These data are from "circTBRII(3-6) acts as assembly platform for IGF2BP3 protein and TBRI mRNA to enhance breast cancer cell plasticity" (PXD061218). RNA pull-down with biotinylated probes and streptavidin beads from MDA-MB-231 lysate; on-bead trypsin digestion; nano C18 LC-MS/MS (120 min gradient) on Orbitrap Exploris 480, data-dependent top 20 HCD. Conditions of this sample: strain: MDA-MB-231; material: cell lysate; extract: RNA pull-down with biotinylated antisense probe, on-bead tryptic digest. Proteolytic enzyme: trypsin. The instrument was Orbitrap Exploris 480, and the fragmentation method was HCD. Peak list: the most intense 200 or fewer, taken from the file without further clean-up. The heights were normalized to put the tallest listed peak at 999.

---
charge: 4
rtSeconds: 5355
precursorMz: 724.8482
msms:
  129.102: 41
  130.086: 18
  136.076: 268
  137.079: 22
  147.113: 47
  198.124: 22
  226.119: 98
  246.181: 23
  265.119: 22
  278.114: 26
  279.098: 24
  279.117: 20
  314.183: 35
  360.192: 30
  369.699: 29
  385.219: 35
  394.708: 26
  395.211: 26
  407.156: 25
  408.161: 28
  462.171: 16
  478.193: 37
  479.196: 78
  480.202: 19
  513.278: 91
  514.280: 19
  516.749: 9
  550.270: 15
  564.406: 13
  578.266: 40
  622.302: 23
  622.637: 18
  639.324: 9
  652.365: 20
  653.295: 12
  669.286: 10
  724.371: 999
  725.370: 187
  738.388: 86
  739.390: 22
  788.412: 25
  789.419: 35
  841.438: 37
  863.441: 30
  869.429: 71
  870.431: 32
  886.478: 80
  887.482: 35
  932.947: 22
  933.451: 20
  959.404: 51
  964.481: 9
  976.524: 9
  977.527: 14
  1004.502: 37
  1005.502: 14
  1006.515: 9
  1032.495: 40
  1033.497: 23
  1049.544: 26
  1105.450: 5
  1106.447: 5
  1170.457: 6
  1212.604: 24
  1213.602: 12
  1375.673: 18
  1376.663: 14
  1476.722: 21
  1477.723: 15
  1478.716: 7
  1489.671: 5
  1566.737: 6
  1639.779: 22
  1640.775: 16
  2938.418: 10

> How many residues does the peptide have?
The peptide is 22 residues long.

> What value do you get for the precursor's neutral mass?
By the relation M = (m/z − 1.00728) × 4, M is 2895.364 Da.

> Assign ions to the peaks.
{"129.10": "y1-H2O", "130.09": "y1-NH3", "136.08": "imm. Y", "137.08": "imm. Y iso1", "147.11": "y1", "198.12": "internal QP-CO", "226.12": "internal QP", "265.12": "internal YT", "369.70": "b6 2+", "385.22": "b3", "513.28": "b4", "514.28": "b4 iso1", "516.75": "b8 2+", "622.30": "y14 3+", "622.64": "y14 3+ iso1", "639.32": "internal PHYLQ", "652.37": "y5", "653.30": "internal PQYTY", "738.39": "b6", "739.39": "b6 iso1", "789.42": "y6", "841.44": "a7", "869.43": "b7", "870.43": "b7 iso1", "886.48": "y7", "887.48": "y7 iso1", "932.95": "y14 2+", "933.45": "y14 2+ iso1", "1004.50": "a8", "1005.50": "a8 iso1", "1032.50": "b8", "1033.50": "b8 iso1", "1049.54": "y8", "1212.60": "y9", "1213.60": "y9 iso1", "1375.67": "y10", "1476.72": "y11", "1477.72": "y11 iso1", "1478.72": "y11 iso2", "1639.78": "y12", "1640.78": "y12 iso1"}

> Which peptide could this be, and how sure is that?
RLDQPQMYPQYTYYYPHYLQTK
Certainty: 0.99

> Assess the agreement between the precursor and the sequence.
Since the calculated m/z is 724.8495, the error works out to -1.8 ppm.

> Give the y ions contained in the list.
y1, y5, y6, y7, y8, y9, y10, y11, y12 and y14.